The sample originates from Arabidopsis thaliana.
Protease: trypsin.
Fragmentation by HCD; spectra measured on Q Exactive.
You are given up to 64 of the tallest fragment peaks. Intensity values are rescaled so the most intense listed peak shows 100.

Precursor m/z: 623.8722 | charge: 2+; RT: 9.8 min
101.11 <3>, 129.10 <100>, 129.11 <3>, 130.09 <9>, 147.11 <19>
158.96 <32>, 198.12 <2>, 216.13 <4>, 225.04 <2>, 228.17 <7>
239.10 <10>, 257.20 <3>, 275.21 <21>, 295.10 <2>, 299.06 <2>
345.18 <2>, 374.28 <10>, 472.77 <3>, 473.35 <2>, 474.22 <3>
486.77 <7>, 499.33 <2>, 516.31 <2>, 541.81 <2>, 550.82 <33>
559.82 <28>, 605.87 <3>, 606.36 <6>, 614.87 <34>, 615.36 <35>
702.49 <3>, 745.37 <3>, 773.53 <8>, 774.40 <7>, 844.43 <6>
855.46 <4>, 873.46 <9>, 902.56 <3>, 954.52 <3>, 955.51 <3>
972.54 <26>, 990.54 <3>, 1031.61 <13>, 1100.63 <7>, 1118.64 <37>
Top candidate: KSEEATKVVKK - almost certain
Chemical formula: C54H99N15O18
Precursor mass error: +0.5 ppm
Backbone bonds with an ion: 9 of 10
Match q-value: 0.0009
Matched peaks:
m/z 101.11: a1
m/z 129.10: y1-H2O
m/z 130.09: y1-NH3
m/z 147.11: y1
m/z 198.12: b2-H2O
m/z 216.13: b2
m/z 228.17: int. KV
m/z 257.20: y2-H2O
m/z 275.21: y2
m/z 345.18: b3
m/z 374.28: y3
m/z 473.35: y4
m/z 474.22: b4
m/z 486.77: b9(2+)
m/z 516.31: y9(2+)
m/z 541.81: b10-H2O(2+)
m/z 550.82: b10(2+)
m/z 559.82: y10(2+)
m/z 614.87: precursor-H2O(2+)
m/z 615.36: precursor-NH3(2+)
m/z 702.49: y6
m/z 773.53: y7
m/z 774.40: b7
m/z 855.46: b8-H2O
m/z 873.46: b8
m/z 902.56: y8
m/z 954.52: b9-H2O
m/z 955.51: b9-NH3
m/z 972.54: b9
m/z 1031.61: y9
m/z 1100.63: b10
m/z 1118.64: y10